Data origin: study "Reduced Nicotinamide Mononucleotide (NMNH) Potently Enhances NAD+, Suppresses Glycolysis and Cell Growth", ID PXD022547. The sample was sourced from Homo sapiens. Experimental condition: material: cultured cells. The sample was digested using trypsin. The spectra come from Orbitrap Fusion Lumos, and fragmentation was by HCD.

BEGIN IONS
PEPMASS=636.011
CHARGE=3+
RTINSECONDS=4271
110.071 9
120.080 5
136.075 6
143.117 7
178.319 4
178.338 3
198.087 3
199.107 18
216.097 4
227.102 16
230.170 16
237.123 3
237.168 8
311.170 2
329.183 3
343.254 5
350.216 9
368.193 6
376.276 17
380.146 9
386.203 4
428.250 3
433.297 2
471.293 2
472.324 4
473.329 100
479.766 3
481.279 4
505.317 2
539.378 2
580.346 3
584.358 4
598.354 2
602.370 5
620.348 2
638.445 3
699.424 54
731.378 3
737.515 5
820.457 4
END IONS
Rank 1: GINTLVTYDMVPEPK[+229.1629] (90%)
PTMs: a TMT 6/10/11-plex tag on K15
Theoretical neutral mass: 1905.0120 Da
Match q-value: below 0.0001
Protein: Cytochrome c oxidase subunit 5A, mitochondrial (COX5A, P20674)
Residues: 73-87
Taxon: Homo sapiens
Peak assignments: imm Y 136.075, a2+ 143.117, int. NT-H2O 198.087, int. PE-CO 199.107, int. NT 216.097, int. PE 227.102, tag ion 230.170, y2++ 237.168, int. INT-H2O 311.170, int. INT 329.183, y4++ 350.216, b4-H2O+ 368.193, y1+ 376.276, int. TYD 380.146, b4+ 386.203, int. NTLV 428.250, y2+ 473.329, b5-H2O+ 481.279, b6-H2O+ 580.346, y3-H2O+ 584.358, b6+ 598.354, y3+ 602.370, y4+ 699.424